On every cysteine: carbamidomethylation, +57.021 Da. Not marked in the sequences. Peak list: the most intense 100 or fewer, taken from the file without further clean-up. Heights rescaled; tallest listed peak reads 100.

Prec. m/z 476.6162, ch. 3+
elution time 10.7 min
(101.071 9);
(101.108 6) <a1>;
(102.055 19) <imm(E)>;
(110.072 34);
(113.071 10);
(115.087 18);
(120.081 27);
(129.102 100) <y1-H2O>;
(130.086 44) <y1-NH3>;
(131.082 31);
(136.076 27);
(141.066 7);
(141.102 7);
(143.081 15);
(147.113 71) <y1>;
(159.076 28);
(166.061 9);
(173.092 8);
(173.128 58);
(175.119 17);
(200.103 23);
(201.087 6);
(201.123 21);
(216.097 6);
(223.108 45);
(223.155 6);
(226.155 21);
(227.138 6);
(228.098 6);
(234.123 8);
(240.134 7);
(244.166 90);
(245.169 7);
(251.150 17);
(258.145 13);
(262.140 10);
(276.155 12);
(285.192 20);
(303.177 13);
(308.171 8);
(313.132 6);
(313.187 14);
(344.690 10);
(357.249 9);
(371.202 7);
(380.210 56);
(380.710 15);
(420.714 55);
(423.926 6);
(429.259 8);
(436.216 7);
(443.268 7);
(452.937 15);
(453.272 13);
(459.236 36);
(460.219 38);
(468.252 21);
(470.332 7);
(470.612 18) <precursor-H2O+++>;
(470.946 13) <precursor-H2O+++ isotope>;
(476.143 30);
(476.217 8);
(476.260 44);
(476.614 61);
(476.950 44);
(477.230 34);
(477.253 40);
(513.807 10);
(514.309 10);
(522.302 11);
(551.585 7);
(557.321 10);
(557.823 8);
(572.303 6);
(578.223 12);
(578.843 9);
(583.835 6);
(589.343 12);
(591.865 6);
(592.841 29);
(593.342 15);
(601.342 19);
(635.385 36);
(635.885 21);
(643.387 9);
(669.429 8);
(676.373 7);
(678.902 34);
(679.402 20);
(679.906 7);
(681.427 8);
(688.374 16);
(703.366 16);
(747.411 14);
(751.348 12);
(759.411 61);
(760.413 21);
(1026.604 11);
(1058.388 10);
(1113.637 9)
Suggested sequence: KN(deam)AAIAVLEELKK (uncertain); alternatively TRTPVGSARTRPK as its M+1 isotope (outside chance)
More than one peptide fits the precursor and some of the fragments.
Neutral mass: 1426.827 Da

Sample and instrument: The material is from Homo sapiens. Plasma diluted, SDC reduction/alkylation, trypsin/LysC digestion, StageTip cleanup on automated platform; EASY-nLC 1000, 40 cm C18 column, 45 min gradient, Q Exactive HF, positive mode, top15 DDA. The sample: material: blood plasma; clinical group: obesity; extract: undepleted plasma digest. Peptides were generated by digestion with trypsin. Fragmentation: HCD.